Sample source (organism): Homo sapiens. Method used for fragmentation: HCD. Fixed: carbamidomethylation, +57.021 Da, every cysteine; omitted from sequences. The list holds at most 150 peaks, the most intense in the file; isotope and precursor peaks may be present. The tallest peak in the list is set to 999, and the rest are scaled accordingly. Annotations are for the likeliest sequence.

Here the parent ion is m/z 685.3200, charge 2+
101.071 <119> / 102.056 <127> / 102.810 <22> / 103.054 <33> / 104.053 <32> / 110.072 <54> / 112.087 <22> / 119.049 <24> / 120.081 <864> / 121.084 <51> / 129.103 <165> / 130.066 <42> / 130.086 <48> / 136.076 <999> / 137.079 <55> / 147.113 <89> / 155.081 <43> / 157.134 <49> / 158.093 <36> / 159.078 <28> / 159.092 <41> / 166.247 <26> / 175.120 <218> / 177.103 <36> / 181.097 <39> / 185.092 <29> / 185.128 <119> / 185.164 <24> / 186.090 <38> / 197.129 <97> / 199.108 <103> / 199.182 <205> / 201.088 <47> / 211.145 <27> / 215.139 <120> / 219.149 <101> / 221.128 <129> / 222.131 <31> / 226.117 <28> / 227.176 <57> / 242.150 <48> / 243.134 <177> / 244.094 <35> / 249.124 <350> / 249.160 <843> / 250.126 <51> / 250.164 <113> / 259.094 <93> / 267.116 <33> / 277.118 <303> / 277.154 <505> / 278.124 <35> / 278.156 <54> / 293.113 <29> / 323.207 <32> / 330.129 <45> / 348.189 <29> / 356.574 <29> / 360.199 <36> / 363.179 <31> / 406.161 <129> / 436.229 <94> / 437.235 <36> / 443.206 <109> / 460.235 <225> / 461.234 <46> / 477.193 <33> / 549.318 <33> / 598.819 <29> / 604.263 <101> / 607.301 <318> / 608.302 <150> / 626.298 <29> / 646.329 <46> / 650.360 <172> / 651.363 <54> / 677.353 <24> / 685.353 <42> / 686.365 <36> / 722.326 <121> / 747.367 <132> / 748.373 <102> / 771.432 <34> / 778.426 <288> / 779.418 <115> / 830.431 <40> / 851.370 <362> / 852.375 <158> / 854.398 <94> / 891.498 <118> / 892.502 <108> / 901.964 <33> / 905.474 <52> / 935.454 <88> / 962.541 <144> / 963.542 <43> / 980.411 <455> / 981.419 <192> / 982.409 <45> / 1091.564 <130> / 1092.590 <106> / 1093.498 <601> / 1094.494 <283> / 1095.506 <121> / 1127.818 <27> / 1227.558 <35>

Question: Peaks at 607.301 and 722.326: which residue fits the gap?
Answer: The gap is 115.025, which matches aspartate (D), residue mass 115.027.

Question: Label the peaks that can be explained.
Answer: y1 (175.12) | y3 (363.18) | y4 (460.24) | y5 (607.30) | y6 (722.33) | y7 (851.37) | y8 (980.41) | y9 (1093.50) | b2 (277.15) | y1-NH3 (158.09) | y4-NH3 (443.21) | a2 (249.16) | int PG (155.08) | int LL-CO (199.18) | int LE-CO (215.14) | int LL (227.18) | int LE (243.13) | int EQ(+0.98) (259.09) | immonium E (102.06) | immonium M (104.05) | immonium R-NH3 (112.09) | immonium F (120.08) | immonium Y (136.08) | immonium F 13C (121.08) | immonium Y 13C (137.08) | a2 13C (250.16) | b2 13C (278.16) | y4 13C (461.23) | y5 13C (608.30) | y7 13C (852.38) | y8 13C (981.42) | y9 13C (1094.49) | y9 13C2 (1095.51)

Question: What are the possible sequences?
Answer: {"YLLEQ(+0.98)DFPGMR": "90%"}
Another precursor seems to contribute: FEEALQTIFNR, 2+, precursor 684.35. Ions: b2 (277.12) | b3 (406.16) | y3 (436.23) | y5 (650.36) | y7 (891.50) | y8 (962.54)